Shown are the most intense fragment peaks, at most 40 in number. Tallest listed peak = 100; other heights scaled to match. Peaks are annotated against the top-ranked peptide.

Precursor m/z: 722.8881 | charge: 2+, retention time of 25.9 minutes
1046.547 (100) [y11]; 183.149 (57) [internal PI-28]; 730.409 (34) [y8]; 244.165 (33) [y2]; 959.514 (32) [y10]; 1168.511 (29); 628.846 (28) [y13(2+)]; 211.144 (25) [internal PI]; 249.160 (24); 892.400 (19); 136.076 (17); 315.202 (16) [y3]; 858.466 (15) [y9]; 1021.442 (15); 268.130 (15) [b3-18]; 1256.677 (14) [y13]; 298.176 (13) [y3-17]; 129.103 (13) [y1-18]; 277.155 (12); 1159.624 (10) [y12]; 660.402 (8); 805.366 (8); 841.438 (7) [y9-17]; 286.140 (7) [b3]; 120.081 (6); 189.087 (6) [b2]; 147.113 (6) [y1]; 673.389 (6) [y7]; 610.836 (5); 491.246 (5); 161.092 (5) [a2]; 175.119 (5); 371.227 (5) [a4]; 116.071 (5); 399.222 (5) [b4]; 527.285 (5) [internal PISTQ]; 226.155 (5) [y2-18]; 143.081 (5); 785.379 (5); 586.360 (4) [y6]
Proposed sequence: STPISTQGSGTIAPK
Confidence: firm, 99%
Modified residues: none | Elemental formula: C61H105N17O23 | Calculated mass: 1443.7569 Da | Explained intensity: 74% | Source protein: UBA domain-containing protein (SMACR_03098, A0A8S8ZBP8) | Protein positions: 45-59 | Organism: Sordaria macrospora | Neutral mass: 1443.762 Da | Stretches of unproven order: S1-T2, G10-I12

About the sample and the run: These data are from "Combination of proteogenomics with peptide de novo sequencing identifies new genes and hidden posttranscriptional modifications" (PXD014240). Sample origin: Sordaria macrospora. Conditions of this sample: strain: R19027 (wild type); genotype: wild type; genome: PRJNA391581; material: mycelium; time: 7 days; medium: BMM liquid medium; method: trypsin digestion, pH 8. The digesting enzyme was trypsin.